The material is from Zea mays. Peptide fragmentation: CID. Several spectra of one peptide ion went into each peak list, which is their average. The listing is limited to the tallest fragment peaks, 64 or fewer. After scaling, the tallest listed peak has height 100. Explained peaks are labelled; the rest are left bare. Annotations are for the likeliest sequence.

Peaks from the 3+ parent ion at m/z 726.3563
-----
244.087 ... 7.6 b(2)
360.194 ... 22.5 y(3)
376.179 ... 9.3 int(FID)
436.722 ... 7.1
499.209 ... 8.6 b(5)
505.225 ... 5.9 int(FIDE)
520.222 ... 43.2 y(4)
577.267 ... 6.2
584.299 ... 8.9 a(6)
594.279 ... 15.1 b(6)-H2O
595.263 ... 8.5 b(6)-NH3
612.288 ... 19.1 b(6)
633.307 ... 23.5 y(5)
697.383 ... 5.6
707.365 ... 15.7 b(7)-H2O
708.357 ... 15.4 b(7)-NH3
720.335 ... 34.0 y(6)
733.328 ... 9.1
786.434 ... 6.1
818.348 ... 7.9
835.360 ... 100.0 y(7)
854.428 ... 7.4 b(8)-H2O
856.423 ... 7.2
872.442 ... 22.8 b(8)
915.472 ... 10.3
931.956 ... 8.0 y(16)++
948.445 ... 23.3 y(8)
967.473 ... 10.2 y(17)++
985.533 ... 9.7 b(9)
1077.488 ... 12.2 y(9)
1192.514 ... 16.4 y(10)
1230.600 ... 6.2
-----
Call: ENAPSIIFIDEIDSLC(+57.02)GQR
Reliability: 0.99
Lower-ranked matches: n/a
Formula: C93H149N25O33S; Calculated monoisotopic mass: 2176.0470 Da; Bonds covered: 13 of 18; Residues whose order the peaks leave open: E1-N2, P4-S5, I7-F8, G17-R19